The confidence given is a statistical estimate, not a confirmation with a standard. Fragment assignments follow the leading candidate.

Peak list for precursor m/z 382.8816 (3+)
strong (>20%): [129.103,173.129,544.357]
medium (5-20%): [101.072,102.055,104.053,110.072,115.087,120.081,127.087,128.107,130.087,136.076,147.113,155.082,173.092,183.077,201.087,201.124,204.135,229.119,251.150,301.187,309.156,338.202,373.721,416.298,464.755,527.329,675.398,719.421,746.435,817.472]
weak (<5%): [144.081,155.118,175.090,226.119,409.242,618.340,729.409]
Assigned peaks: a2 173.129; y1-18 129.103; y4 544.357; y5 675.398; int. EA-28 173.092; y6 746.435; immonium Q 101.072; y1 147.113; b2 201.124; y1-17 130.087; immonium M 104.053; int. EA 201.087; immonium E 102.055; y7 817.472; y6(2+) 373.721; int. EA-18 183.077; y5(2+) 338.202; y3 416.298; y8-18(2+) 464.755; int. VE 229.119; y4-17 527.329; y7(2+) 409.242; y6-17 729.409
Peptide: TVEAAMQRLK - very strong, 99%
PTMs: none
Chemical formula: C48H87N15O15S
Theoretical neutral mass: 1145.6227 Da
Intensity explained: 75%
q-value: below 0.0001
Taxon: Mus musculus
Observed mass: 1145.623 Da

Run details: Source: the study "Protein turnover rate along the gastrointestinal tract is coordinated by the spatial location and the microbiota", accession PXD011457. The sample material stems from Mus musculus. The study measures protein turnover and expression of intestinal epithelial cell proteins in mice by in vivo stable isotope labelling over time. Five intestinal segments are compared, and germ-free mice are compared with conventionally raised mice. Sample details: fraction: SAX fraction pH 11. enzyme=trypsin. The peptide ions were fragmented by HCD.